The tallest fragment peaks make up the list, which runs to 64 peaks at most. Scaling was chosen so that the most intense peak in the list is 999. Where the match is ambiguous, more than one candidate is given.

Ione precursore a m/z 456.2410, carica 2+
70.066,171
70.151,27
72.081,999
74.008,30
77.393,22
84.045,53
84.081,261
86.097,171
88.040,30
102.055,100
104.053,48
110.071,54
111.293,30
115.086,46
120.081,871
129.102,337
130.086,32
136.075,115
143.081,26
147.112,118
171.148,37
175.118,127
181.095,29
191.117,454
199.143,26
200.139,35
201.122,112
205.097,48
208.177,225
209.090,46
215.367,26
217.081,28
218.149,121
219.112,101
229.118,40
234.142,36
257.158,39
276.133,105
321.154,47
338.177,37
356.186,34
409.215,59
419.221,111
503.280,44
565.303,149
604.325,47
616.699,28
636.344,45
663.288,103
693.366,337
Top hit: AFGAGVAYR (confidence 0.99)
Modified residues: none
Molecular formula: C42H62N12O11
Monoisotopic mass: 910.4661 Da
Precursor error: +1.5 ppm
Bonds covered: 6 of 8
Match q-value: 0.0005
Observed mass: 910.467 Da
Order not fixed by the main ion series: A1-F2, G5-V6
Identified fragments:
immonium V 72.081
immonium F 120.081
a2 191.117
y7 693.366
y5 565.303
y1 175.118
immonium Y 136.075
b3 276.133
b2 219.112
y3 409.215
internal FG 205.097
y2-NH3 321.154
y6 636.344
y2 338.177

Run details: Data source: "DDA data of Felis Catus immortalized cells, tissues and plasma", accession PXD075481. The analysed material came from Felis catus. Sample conditions: material: brain tissue; health: healthy. Protease used: trypsin. The instrument was Q Exactive HF, and the fragmentation method was HCD.